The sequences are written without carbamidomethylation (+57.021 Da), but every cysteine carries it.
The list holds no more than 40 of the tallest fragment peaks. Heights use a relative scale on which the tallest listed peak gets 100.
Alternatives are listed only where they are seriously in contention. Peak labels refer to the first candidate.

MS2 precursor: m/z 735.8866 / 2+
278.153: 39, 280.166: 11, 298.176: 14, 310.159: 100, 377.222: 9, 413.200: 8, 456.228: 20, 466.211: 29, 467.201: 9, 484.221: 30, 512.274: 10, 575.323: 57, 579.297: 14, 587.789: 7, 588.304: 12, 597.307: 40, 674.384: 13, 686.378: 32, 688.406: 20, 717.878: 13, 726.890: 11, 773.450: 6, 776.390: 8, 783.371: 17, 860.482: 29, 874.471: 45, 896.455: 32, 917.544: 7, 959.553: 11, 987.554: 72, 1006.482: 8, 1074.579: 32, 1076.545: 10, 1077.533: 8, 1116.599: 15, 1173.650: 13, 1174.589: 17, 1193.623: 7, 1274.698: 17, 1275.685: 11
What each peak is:
278.153: y2
377.222: y3
575.323: y5
688.406: y6
874.471: y8
987.554: y9
1116.599: y10
484.221: b2
597.307: b3
783.371: b5
896.455: b6
1193.623: b9
466.211: b2-18
579.297: b3-18
1076.545: b8-18
1077.533: b8-17
588.304: b9-18^2
456.228: a2
726.890: precursor-18^2
280.166: int. PTV-18
298.176: int. PTV
Peptide: K(bio)ELGELPTVMK
Chance of being right: 0.90
Modifications: biotinylation on K1 | Chemical formula: C65H111N15O19S2 | Calculated monoisotopic mass: 1469.7622 Da | Precursor error: -2.4 ppm | Explained intensity: 59% | Bonds covered: 7 of 10 | Organism: Myxococcus xanthus | Observed mass: 1469.759 Da | Stretches of unproven order: G4-E5, P7-T8, M10-K11

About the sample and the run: Organism: Myxococcus xanthus. Sample details: material: cells; treatment: biotin 100 µM and cephalexin 35 µg/ml; time: 4 h; medium: 1% CTT liquid medium; extract: streptavidin enrichment of biotinylated proteins, on-bead tryptic digest. Enzyme used for proteolysis: trypsin. The instrument was Orbitrap Exploris 480, and the fragmentation method was HCD.